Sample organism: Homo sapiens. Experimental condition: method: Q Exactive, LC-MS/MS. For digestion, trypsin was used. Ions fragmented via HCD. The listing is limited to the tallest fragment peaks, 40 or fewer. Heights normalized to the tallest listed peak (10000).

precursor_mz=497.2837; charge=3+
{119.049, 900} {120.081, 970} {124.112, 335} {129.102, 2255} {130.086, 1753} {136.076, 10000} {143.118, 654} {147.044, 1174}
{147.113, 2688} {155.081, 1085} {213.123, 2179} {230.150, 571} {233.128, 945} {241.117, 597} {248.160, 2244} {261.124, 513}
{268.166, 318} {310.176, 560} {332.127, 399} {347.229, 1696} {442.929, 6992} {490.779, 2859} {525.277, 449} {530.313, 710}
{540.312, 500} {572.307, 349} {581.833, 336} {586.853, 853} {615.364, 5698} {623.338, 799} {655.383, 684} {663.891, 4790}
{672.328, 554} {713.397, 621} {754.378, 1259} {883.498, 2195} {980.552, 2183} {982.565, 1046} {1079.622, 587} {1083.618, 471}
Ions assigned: 147.11 (y1 +K); 248.16 (y2 +T); 347.23 (y3 +V); 530.31 (y9^2); 586.85 (y10^2 +I); 615.36 (y11^2 +G); 663.89 (y12^2 +P); 442.93 (y12^3); 261.12 (b2 +YP); 572.31 (b10^2); 129.10 (y1-H2O); 130.09 (y1-NH3); 230.15 (y2-H2O); 655.38 (y12-NH3^2); 233.13 (a2); 155.08 (int(PG)); 268.17 (int(PGI)); 136.08 (immonium Y)
Leading candidate: YPGIQTRVLDVTK [99%]
Molecular formula: C67H112N18O20
Calculated mass: 1488.8300 Da
Precursor error: -0.5 ppm
Intensity explained: 67%
Source protein: Dehydrogenase/reductase SDR family member 6 (BDH2, Q9BUT1)
Position in protein: 49-61
Protein's organism: Homo sapiens
Measured neutral mass: 1488.829 Da
Stretches of unproven order: Q5-D10